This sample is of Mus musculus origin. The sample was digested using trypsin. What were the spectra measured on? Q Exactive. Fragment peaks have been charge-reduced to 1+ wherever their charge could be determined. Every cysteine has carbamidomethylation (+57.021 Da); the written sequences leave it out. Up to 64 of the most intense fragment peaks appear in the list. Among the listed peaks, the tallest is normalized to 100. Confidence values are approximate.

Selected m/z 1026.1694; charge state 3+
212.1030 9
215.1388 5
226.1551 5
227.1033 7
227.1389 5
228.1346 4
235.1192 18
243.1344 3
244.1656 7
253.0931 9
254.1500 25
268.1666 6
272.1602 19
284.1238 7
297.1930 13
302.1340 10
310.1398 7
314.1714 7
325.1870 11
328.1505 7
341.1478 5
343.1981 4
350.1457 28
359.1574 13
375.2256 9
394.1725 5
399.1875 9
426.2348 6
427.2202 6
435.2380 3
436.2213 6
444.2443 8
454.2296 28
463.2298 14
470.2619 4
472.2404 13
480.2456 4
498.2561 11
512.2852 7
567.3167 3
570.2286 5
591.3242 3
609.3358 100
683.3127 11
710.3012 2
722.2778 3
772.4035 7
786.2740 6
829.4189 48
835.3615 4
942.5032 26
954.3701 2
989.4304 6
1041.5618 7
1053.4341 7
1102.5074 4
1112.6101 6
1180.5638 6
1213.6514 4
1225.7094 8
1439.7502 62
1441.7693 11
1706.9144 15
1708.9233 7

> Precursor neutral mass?
Neutral mass = 3 × (m/z − 1.00728) = 3075.486 Da.

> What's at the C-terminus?
Lysine, i.e. K.

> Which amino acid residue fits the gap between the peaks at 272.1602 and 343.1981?
A difference of 71.0379 is observed; it matches alanine (A), residue mass 71.0371.

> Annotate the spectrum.
EI-28 internal = 215.1388, PE internal = 227.1033, HP internal = 235.1192, EI internal = 243.1344, a3 = 244.1656, DH internal = 253.0931, b3-18 = 254.1500, PAV internal = 268.1666, b3 = 272.1602, TAE-18 internal = 284.1238, TAE internal = 302.1340, PET-18 internal = 310.1398, AEI internal = 314.1714, b4-18 = 325.1870, PET internal = 328.1505, b4 = 343.1981, DHP internal = 350.1457, GTAE internal = 359.1574, y3 = 375.2256, PETA internal = 399.1875, VPET internal = 427.2202, a5 = 444.2443, b5-18 = 454.2296, PHDI internal = 463.2298, b5 = 472.2404, PETAV internal = 498.2561, y4 = 512.2852, b6-18 = 567.3167, y5-18 = 591.3242, y5 = 609.3358, y6 = 772.4035, y7 = 829.4189, y8 = 942.5032, y9 = 1041.5618, y10 = 1112.6101, y11 = 1213.6514, y13 = 1439.7502, y16 = 1706.9144

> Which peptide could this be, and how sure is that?
LGTAEIEDAM(+15.99)ADHPAVPETAVIGYPHDIK
Conf.: 98%
Other possibilities: none found